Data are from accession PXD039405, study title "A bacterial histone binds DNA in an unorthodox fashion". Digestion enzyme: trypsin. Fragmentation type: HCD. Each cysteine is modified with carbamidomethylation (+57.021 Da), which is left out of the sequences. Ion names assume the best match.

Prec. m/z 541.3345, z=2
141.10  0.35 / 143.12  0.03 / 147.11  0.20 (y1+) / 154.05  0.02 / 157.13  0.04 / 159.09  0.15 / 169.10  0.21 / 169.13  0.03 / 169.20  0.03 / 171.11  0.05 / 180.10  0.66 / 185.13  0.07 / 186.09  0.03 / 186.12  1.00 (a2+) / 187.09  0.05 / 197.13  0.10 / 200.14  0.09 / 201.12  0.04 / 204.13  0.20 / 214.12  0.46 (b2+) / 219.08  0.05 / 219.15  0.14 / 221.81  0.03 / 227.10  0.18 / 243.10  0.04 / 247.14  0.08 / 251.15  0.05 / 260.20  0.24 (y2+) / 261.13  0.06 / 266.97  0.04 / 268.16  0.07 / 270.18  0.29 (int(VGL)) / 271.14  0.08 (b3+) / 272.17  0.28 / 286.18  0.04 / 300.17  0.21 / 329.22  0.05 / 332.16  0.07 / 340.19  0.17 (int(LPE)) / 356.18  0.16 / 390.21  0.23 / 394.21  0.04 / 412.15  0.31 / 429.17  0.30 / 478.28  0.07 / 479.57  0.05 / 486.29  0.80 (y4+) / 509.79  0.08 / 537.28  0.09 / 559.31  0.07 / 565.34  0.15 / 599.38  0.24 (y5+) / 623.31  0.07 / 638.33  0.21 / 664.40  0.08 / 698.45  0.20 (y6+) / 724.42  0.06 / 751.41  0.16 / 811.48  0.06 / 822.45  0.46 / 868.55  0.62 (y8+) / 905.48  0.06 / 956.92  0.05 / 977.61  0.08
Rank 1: NVGLVLPELK [99%]
Modifications: none; Elemental formula: C50H88N12O14; Theoretical neutral mass: 1080.6543 Da; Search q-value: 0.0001; Stretches of unproven order: N1-V2, P7-E8